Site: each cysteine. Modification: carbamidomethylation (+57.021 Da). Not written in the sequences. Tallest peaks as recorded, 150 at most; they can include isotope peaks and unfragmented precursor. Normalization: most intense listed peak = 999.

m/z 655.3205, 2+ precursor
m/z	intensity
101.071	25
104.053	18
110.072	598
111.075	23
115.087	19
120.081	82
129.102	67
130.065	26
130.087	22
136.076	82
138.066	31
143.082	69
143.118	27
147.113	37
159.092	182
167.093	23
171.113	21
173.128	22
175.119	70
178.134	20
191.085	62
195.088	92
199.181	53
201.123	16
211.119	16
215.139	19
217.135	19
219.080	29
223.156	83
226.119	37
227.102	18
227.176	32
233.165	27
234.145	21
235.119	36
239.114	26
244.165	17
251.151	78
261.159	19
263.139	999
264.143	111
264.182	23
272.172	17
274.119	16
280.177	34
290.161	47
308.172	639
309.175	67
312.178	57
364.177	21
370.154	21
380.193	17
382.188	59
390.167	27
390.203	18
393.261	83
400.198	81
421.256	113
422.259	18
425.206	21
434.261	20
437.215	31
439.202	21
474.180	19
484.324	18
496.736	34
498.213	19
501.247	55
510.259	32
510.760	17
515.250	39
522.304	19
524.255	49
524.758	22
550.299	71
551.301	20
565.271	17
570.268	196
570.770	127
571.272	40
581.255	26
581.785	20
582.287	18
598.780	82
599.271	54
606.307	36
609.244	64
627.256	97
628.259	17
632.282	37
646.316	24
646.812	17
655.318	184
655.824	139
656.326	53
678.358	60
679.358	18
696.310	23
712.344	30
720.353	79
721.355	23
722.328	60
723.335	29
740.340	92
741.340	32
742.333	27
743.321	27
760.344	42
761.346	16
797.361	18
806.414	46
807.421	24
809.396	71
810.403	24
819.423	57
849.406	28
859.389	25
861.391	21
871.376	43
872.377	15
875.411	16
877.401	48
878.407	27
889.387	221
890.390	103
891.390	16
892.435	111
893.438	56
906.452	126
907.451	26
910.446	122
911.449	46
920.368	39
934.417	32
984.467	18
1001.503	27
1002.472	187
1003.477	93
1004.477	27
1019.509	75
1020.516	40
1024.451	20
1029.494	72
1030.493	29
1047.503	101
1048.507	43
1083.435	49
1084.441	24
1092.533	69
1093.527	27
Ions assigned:
- immonium Q, 101.071
- immonium M, 104.053
- immonium H, 110.072
- immonium H isotope, 111.075
- immonium F, 120.081
- a2, 143.118
- int GH-CO, 167.093
- b2, 171.113
- int GH, 195.088
- int TH-CO, 211.119
- int HI-CO, 223.156
- int HP, 235.119
- int TH, 239.114
- int HI, 251.151
- y2, 263.139
- y2 isotope, 264.143
- a3, 280.177
- b3-H2O, 290.161
- b3, 308.172
- b3 isotope, 309.175
- int MTH, 370.154
- int HIE, 380.193
- y3-H2O, 382.188
- a4, 393.261
- y3, 400.198
- b4, 421.256
- b4 isotope, 422.259
- int GHIE, 437.215
- int QMTH, 498.213
- y4, 501.247
- b9-H2O++, 515.250
- a5, 522.304
- b9++, 524.255
- b9++ isotope, 524.758
- b5, 550.299
- b5 isotope, 551.301
- y9++, 570.268
- y9++ isotope, 570.770
- y9++ 2nd isotope, 571.272
- y10++, 598.780
- y5, 632.282
- prec-H2O++, 646.316
- prec-H2O++ isotope, 646.812
- prec++, 655.318
- prec++ isotope, 655.824
- prec++ 2nd isotope, 656.326
- b6, 678.358
- b6 isotope, 679.358
- y6-H2O, 742.333
- y6-NH3, 743.321
- y6, 760.344
- y6 isotope, 761.346
- b7, 809.396
- b7 isotope, 810.403
- y7-H2O, 871.376
- y7-H2O isotope, 872.377
- y7, 889.387
- y7 isotope, 890.390
- y7 2nd isotope, 891.390
- b8-H2O, 892.435
- b8-H2O isotope, 893.438
- b8, 910.446
- b8 isotope, 911.449
- y8-H2O, 984.467
- y8, 1002.472
- y8 isotope, 1003.477
- y8 2nd isotope, 1004.477
- a9, 1019.509
- a9 isotope, 1020.516
- b9-H2O, 1029.494
- b9-H2O isotope, 1030.493
- b9, 1047.503
- b9 isotope, 1048.507
Sequence: LGHIEQMTHPF
Probability: 99%
Elemental formula: C59H88N16O16S
Bond coverage: 9 of 10
Species: Homo sapiens
Precursor neutral mass: 1308.626 Da
Order taken from the database: P10-F11

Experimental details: The sample was sourced from Homo sapiens. The sample: material: kidney tissue; method: LC-MS/MS, Q Exactive HF. Note that fragmentation was by HCD.